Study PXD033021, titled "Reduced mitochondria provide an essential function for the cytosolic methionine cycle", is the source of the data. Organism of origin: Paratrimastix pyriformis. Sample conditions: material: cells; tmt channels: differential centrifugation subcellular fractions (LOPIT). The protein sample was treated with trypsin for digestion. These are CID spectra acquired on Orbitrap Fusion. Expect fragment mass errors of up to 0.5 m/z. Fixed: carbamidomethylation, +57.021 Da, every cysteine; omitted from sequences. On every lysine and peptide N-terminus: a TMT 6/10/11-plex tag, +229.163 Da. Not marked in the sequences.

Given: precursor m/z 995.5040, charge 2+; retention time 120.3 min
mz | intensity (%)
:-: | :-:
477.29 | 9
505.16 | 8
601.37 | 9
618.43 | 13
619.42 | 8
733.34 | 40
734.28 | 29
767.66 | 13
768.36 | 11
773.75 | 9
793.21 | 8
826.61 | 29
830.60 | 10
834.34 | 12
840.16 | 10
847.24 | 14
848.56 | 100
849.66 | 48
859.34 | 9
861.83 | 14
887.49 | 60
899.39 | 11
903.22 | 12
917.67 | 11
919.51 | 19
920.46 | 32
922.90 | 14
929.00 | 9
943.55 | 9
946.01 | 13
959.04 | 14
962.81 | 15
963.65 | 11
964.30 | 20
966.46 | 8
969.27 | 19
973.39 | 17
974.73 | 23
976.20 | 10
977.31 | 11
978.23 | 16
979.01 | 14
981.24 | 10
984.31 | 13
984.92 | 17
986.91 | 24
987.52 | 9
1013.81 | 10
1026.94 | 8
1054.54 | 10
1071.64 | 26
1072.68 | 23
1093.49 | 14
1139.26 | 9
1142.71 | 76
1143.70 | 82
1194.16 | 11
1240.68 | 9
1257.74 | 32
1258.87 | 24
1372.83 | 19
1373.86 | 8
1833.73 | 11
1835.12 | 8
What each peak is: 974.73 is y8, 1071.64 is y9, 1142.71 is y10, 1257.74 is y11, 1372.83 is y12, 505.16 is b3, 618.43 is b4, 733.34 is b5, 848.56 is b6, 919.51 is b7, 1054.54 is y9-NH3, 1240.68 is y11-NH3, 830.60 is b6-H2O, 477.29 is a3, 986.91 is prec-H2O++, 849.66 is b6 isotope, 1258.87 is y11 isotope, 1373.86 is y12 isotope
Putative peptide: AGFLDDAPLSNQNWGR
Conf.: strong
Elemental formula: C85[13C]4H133N24[15N]O27
Calculated monoisotopic mass: 1988.9907 Da
Precursor error: +1.4 ppm
Share of listed intensity explained: 41%
Cleavages seen: 6 of 15
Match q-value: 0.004
From protein: Narbonolide/10-deoxymethynolide synthase PikA1 (PAPYR_8948, A0ABQ8U9J5)
Position in protein: 13237-13252
Protein's organism: Paratrimastix pyriformis
Precursor neutral mass: 1988.993 Da
Cleavage: one end was not made by the enzyme